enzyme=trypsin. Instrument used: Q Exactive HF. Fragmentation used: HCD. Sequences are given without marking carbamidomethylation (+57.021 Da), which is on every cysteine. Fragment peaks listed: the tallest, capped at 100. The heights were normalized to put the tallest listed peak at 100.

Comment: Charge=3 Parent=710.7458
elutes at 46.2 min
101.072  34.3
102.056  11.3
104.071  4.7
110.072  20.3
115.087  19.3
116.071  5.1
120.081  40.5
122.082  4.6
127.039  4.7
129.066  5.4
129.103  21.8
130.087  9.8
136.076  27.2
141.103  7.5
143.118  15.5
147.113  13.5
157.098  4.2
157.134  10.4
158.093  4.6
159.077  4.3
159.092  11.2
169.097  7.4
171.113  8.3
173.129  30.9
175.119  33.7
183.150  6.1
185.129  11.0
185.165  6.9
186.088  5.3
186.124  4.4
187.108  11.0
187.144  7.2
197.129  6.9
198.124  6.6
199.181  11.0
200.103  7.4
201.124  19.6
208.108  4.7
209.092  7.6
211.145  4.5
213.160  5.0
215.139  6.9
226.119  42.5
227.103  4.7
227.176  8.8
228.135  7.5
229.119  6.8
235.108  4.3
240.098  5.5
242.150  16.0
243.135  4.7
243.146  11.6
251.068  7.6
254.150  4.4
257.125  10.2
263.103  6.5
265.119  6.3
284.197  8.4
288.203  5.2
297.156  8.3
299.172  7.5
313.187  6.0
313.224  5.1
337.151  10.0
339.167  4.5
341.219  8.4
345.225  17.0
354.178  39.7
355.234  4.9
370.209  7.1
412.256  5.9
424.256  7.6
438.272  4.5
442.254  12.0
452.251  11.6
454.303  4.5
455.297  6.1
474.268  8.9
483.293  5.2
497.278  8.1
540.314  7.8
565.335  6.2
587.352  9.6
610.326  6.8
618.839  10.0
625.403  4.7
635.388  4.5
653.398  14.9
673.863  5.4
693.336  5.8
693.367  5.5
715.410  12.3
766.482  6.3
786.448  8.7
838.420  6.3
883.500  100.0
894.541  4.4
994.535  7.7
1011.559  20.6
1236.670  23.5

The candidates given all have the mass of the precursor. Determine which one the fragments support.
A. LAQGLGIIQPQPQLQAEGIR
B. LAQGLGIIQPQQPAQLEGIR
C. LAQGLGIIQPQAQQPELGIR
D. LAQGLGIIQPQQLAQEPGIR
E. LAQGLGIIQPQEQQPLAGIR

Answer: B, LAQGLGIIQPQQPAQLEGIR. Matched ions (b and y): 16 for A, 20 for B, 15 for C, 16 for D and 14 for E.

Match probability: 0.99
Assigned peaks:
mz,ion
101.07,Imm-Q
102.06,Imm-E
157.13,a2
158.09,y1-NH3
175.12,y1
185.13,b2
228.14,GLG internal
257.13,AQG internal
284.20,LGI internal
288.20,y2
297.16,QPA internal
299.17,QGL internal
313.19,b3
341.22,GLGI internal
345.23,y3
354.18,QPQ internal
355.23,IIQ internal
370.21,b4
412.26,GIIQ internal
442.25,y8²⁺
455.30,a5
474.27,y4
483.29,b5
497.28,y9-H2O²⁺
540.31,b6
587.35,y5
610.33,y11-NH3²⁺
618.84,y11²⁺
625.40,a7
635.39,b7-H2O
653.40,b7
673.86,y12-H2O²⁺
715.41,y6
766.48,b8
786.45,y7
883.50,y8
894.54,b9
994.54,y9-NH3
1011.56,y9
1236.67,y11